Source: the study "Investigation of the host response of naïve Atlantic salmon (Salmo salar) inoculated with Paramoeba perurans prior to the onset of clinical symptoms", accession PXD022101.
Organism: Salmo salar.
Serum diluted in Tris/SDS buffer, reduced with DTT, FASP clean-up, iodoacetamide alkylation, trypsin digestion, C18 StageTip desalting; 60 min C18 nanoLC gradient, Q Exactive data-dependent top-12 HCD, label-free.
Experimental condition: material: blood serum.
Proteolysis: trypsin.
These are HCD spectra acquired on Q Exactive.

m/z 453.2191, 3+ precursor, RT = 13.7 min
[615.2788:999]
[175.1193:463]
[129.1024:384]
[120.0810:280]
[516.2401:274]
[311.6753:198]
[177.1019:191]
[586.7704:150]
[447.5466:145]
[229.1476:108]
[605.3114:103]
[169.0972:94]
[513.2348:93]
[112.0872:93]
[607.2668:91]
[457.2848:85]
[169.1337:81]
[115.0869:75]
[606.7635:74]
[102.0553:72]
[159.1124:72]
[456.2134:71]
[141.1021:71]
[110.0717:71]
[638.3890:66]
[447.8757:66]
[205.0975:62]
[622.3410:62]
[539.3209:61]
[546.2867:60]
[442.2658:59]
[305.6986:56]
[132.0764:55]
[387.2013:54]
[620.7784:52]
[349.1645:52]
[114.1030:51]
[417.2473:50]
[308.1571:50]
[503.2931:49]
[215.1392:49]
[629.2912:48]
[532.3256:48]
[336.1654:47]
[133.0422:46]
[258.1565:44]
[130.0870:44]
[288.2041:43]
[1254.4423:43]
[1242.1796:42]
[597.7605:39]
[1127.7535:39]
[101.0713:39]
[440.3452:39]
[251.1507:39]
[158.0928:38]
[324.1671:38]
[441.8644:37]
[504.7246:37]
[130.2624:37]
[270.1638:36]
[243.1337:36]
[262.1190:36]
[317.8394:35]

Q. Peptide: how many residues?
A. Residues: 11.

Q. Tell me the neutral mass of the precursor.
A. That works out to 1356.635 Da: (m/z − 1.00728) × 3.

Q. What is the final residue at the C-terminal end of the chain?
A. It is arginine (R).

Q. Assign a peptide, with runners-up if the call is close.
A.
- KGFNC(cam)ESGFRR [very strong]

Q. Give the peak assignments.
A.
  102.0553 imm E
  112.0872 imm R-17
  120.0810 imm F
  133.0422 imm C(cam)
  158.0928 y1-17
  169.0972 b2-17
  175.1193 y1
  177.1019 int. GF-28
  205.0975 int. GF
  262.1190 int. FN
  311.6753 y5(2+)
  447.5466 parent-17(3+)
  456.2134 y7(2+)
  504.7246 y8-17(2+)
  513.2348 y8(2+)
  586.7704 y9(2+)
  605.3114 y5-17
  606.7635 y10-17(2+)
  607.2668 b5
  615.2788 y10(2+)
  622.3410 y5

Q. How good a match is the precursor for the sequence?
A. Taking 453.2192 as the calculated m/z, the error equals -0.2 ppm.

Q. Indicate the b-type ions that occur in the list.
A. b5.

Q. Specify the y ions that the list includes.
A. y1, y5, y7, y8, y9 and y10.